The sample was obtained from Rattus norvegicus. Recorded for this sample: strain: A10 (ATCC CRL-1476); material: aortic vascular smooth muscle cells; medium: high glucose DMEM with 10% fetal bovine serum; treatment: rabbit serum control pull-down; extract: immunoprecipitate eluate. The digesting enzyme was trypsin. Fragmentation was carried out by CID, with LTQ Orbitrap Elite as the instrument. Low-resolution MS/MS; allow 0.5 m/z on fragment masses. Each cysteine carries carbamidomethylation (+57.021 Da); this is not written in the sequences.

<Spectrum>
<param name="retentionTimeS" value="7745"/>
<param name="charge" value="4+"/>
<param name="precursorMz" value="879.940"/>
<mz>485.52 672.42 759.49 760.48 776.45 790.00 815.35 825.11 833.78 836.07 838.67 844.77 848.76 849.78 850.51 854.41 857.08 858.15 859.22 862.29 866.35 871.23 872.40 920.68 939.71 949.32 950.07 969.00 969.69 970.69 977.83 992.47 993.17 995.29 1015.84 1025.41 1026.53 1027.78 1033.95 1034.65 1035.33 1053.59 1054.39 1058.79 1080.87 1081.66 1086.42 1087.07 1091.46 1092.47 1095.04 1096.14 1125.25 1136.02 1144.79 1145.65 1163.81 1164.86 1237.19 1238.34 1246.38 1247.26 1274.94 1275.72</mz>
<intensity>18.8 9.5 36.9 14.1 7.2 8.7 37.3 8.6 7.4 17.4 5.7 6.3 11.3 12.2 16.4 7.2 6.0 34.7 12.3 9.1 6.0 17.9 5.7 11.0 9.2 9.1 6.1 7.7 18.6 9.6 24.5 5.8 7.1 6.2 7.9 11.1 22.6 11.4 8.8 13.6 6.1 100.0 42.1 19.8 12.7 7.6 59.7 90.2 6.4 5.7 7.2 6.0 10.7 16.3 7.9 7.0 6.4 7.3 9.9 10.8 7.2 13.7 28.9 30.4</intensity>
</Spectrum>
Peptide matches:
1. LFVGGLNFNTDEQALEDHFSSFGPISEVVVVK and a sodium ion in place of a proton (+21.982 Da), position not fixed by the fragments [40%]
Neutral mass: 3515.731 Da
Marked peaks: y6 672.42 | y7 759.49 | y9 969.69 | y9^2 485.52 | y10 1026.53 | y18^2 995.29 | y25^3 939.71 | y26^3 977.83 | y29^3 1053.59 | y30^3 1086.42 | b22^2 1246.38 | b23^2 1274.94 | b22-18^2 1237.19 | y7 iso1 760.48 | y9 iso1 970.69